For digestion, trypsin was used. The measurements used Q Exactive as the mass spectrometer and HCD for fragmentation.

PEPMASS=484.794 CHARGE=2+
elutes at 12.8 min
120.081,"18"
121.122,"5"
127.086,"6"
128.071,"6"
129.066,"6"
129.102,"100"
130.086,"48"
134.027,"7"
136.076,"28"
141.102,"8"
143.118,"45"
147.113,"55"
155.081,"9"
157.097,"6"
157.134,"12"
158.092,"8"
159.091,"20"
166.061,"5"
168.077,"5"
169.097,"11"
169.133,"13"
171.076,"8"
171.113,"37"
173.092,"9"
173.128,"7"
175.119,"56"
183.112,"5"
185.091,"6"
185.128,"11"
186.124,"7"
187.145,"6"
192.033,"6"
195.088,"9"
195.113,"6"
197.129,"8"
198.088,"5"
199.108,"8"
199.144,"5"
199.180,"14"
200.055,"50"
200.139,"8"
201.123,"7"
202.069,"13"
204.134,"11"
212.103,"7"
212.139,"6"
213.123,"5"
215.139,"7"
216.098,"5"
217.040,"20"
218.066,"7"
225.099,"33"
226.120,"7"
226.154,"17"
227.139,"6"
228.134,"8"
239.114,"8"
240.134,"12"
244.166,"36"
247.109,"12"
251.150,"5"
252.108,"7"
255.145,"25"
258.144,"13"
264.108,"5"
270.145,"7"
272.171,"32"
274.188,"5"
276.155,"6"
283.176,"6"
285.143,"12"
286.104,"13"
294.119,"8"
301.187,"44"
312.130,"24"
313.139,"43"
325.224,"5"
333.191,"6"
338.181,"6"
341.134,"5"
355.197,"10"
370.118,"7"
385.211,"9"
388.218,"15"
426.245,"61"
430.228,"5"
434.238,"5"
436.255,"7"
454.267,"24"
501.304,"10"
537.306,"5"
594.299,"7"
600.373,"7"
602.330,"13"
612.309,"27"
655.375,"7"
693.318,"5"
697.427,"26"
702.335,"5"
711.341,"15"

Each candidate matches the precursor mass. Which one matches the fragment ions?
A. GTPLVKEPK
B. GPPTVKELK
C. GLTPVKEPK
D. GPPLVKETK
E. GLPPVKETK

GLTPVKEPK, labeled C.

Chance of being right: 99%
Ions assigned:
  147.113 y1
  244.166 y2
  501.304 y4
  600.373 y5
  697.427 y6
  171.113 b2
  129.102 y1-H2O
  130.086 y1-NH3
  226.154 y2-H2O
  227.139 y2-NH3
  355.197 y3-H2O
  143.118 a2